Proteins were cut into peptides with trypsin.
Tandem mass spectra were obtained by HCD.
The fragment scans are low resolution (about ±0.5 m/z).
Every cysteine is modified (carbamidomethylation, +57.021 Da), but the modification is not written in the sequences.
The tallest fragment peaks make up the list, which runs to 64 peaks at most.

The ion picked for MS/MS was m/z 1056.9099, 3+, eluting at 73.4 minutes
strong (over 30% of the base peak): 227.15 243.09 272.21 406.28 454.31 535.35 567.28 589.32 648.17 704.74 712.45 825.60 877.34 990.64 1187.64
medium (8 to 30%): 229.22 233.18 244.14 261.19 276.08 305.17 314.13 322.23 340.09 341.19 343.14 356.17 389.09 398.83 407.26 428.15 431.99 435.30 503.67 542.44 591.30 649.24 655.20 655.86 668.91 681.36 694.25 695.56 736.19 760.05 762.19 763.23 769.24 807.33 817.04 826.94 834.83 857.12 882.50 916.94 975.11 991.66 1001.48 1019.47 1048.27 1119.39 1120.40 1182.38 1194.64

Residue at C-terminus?
Lysine, written K.

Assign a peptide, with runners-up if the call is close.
{"LLLNILINHEYAIELLSSEINDIETGTK": "firm"}

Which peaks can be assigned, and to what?
b2 at 227.15; y3 at 305.17; b3-H2O at 322.23; b3 at 340.09; y4-NH3 at 389.09; y4 at 406.28; b4 at 454.31; y5 at 535.35; b5 at 567.28; y6 at 648.17; y6 M+1 at 649.24; b11^2 at 668.91; b12^2 at 704.74; b14^2 at 825.60; y8 at 877.34; b15^2 at 882.50; y17^2 at 916.94; y9 at 990.64; y9 M+1 at 991.66; y27^3 at 1019.47; y10 at 1119.39